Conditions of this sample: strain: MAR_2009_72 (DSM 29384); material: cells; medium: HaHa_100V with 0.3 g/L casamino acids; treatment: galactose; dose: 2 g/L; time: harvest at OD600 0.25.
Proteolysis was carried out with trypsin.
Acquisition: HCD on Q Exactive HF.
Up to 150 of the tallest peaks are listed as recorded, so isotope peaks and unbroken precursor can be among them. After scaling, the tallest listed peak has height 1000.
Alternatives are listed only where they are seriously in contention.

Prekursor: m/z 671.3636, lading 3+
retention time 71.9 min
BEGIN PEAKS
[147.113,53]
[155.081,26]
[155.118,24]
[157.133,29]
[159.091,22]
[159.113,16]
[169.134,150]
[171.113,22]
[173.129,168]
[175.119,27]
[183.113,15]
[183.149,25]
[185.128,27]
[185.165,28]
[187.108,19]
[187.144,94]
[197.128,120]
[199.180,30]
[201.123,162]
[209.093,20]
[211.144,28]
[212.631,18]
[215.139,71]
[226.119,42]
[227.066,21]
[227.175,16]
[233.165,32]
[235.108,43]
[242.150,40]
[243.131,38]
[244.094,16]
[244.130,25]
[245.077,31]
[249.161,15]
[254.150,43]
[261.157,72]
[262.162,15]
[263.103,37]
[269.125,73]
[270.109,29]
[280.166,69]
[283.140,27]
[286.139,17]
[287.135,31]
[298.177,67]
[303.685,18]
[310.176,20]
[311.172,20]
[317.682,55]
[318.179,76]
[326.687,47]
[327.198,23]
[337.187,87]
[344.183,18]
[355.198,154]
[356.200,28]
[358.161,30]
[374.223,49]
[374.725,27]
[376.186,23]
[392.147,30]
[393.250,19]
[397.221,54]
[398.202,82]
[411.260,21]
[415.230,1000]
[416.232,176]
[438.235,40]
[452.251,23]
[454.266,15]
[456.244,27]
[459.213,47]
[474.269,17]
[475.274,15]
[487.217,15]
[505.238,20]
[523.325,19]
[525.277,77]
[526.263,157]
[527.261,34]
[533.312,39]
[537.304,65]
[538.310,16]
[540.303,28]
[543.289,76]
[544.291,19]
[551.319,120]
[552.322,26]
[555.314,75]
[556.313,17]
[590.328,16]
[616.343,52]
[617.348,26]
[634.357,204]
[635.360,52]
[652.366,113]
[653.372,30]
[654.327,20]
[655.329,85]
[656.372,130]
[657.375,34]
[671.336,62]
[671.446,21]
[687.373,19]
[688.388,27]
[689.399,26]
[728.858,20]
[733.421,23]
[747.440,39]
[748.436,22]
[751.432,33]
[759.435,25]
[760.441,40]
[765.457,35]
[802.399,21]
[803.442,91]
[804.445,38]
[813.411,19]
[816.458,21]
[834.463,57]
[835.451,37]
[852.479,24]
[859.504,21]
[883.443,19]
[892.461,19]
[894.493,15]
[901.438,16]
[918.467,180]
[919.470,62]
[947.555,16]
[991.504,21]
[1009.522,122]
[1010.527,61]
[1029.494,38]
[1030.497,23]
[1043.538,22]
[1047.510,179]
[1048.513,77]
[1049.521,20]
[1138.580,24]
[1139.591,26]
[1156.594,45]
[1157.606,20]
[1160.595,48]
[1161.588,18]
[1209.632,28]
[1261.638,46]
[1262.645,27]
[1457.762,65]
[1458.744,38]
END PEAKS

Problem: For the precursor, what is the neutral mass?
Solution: 2011.069 Da [(m/z − 1.00728) × 3].

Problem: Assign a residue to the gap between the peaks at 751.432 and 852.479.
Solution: Subtraction gives 101.047, which matches the residue mass of threonine (T) (101.048).

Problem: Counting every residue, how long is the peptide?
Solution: The peptide is 19 residues long.

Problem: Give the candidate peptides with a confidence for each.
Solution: VTPVGTPVTIEDFLQPGNK
Chance of being right: 99%

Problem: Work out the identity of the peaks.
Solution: 147.11 -> y1, 155.08 -> int(PG), 169.13 -> int(PV-CO), 173.13 -> a2, 183.11 -> b2-H2O, 187.14 -> int(TI-CO), 197.13 -> int(PV), 201.12 -> b2, 215.14 -> int(TI), 226.12 -> int(QP), 227.07 -> int(ED-H2O), 235.11 -> int(DF-CO), 242.15 -> int(LQ), 243.13 -> int(IE), 244.13 -> y2-NH3, 245.08 -> int(ED), 254.15 -> int(PVG), 261.16 -> y2, 262.16 -> y2+i, 263.10 -> int(DF), 269.13 -> int(PGN), 280.17 -> b3-H2O, 283.14 -> int(QPG), 298.18 -> b3, 318.18 -> y3, 344.18 -> int(TIE), 355.20 -> int(TPVG), 356.20 -> int(TPVG)+i, 358.16 -> int(IED), 376.19 -> int(DFL), 392.15 -> int(EDF), 397.22 -> y4-H2O, 398.20 -> y4-NH3, 411.26 -> int(PVTI), 415.23 -> y4, 416.23 -> y4+i, 452.25 -> int(PVGTP), 454.27 -> b5, 526.26 -> y5-NH3, 527.26 -> y5-NH3+i, 537.30 -> b6-H2O, 538.31 -> b6-H2O+i, 540.30 -> int(PVTIE), 543.29 -> y5, 544.29 -> y5+i, 551.32 -> int(PVGTPV), 552.32 -> int(PVGTPV)+i, 555.31 -> b6, 556.31 -> b6+i, 634.36 -> b7-H2O, 635.36 -> b7-H2O+i, 652.37 -> b7, 653.37 -> b7+i, 655.33 -> int(PVTIED), 656.37 -> y6, 657.38 -> y6+i, 733.42 -> b8-H2O, 751.43 -> b8, 803.44 -> y7, 804.45 -> y7+i, 852.48 -> b9, 901.44 -> y8-NH3, 918.47 -> y8, 919.47 -> y8+i, 947.56 -> b10-H2O, 1029.49 -> y9-H2O, 1030.50 -> y9-H2O+i, 1047.51 -> y9, 1048.51 -> y9+i, 1049.52 -> y9+2i, 1160.60 -> y10, 1161.59 -> y10+i, 1209.63 -> b12, 1261.64 -> y11, 1262.65 -> y11+i, 1457.76 -> y13

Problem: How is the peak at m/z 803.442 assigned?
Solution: The ion y7 accounts for m/z 803.442: the last 7 residues (FLQPGNK), charge 1+.

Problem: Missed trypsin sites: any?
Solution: Missed cleavages: none.

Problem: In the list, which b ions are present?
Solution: b2, b3, b5, b6, b7, b8, b9 and b12.